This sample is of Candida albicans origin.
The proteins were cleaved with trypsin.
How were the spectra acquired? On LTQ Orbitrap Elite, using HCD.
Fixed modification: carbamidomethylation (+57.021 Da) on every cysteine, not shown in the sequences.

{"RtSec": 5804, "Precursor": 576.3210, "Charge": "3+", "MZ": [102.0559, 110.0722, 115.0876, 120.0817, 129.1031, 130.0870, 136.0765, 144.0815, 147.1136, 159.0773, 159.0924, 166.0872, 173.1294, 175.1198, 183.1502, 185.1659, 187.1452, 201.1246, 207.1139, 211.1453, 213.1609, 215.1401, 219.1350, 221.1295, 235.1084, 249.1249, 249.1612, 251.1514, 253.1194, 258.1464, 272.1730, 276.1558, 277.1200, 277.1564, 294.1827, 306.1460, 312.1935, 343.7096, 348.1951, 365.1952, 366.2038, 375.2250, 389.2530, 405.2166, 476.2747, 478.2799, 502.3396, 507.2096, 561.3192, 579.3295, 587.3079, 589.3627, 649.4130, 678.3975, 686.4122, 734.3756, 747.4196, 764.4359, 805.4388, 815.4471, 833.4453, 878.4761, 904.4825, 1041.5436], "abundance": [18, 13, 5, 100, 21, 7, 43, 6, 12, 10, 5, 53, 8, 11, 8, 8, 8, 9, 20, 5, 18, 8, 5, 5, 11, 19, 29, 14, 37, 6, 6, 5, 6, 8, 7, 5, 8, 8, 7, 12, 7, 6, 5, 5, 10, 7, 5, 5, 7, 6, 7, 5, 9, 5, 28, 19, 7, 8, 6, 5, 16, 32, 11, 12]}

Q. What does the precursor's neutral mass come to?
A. Neutral mass = 3 × (m/z − 1.00728) = 1725.941 Da.

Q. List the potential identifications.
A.
- LHNITVSFEPLTVEK (prob. 99%)

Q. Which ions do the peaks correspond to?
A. 147.1136 y1, 276.1558 y2, 375.2250 y3, 476.2747 y4, 589.3627 y5, 686.4122 y6, 343.7096 y6++, 251.1514 b2, 365.1952 b3, 478.2799 b4, 579.3295 b5, 678.3975 b6, 1041.5436 b9, 129.1031 y1-H2O, 130.0870 y1-NH3, 258.1464 y2-H2O, 561.3192 b5-H2O, 747.4196 b7-H2O, 294.1827 PLT-H2O internal, 312.1935 PLT internal, 102.0559 imm. E, 110.0722 imm. H, 120.0817 imm. F